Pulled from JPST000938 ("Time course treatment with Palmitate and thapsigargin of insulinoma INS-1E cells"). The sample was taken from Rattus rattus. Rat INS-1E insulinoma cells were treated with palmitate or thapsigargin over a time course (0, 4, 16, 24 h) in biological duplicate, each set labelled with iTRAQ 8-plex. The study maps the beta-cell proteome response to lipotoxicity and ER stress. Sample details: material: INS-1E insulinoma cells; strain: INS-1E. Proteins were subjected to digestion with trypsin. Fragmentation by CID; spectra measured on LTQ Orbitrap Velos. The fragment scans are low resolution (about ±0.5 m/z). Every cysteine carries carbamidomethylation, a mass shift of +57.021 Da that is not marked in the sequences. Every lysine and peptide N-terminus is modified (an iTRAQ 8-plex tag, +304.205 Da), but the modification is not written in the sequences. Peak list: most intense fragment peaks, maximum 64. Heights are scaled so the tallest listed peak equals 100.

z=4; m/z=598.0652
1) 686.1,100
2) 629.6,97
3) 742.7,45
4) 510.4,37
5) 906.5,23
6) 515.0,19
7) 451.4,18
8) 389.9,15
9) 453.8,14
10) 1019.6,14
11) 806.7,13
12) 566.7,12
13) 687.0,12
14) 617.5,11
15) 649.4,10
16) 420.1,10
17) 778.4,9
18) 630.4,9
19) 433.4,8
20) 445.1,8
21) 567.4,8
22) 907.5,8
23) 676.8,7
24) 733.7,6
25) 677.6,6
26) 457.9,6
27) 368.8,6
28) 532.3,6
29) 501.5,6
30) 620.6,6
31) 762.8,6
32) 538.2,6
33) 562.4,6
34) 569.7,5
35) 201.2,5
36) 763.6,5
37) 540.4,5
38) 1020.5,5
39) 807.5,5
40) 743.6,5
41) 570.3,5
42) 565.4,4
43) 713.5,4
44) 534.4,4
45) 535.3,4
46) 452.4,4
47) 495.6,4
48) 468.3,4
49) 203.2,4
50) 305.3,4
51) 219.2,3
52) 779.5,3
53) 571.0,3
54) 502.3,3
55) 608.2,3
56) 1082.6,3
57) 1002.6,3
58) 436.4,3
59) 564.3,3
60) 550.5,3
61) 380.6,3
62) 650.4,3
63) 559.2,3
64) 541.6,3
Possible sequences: {"DDNEQLITQYEREK": "99%"}
Formula: C88[13C]14H165N27[15N]2O36 | Calculated monoisotopic mass: 2388.2382 Da | Error: -2.7 ppm | Intensity explained: 72% | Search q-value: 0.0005
Assignments: 451.4 is y1 | 368.8 is y3++ | 515.0 is y5++ | 629.6 is y7++ | 686.1 is y8++ | 742.7 is y9++ | 806.7 is y10++ | 649.4 is b3 | 778.4 is b4 | 389.9 is b4++ | 906.5 is b5 | 453.8 is b5++ | 1019.6 is b6 | 510.4 is b6++ | 566.7 is b7++ | 617.5 is b8++ | 562.4 is y2-H2O | 1002.6 is b6-NH3 | 420.1 is b1 or y7+++ | 433.4 is y4++ or y1-H2O | 452.4 is y1 iso1 | 650.4 is b3 iso1 | 779.5 is b4 iso1 | 907.5 is b5 iso1 | 1020.5 is b6 iso1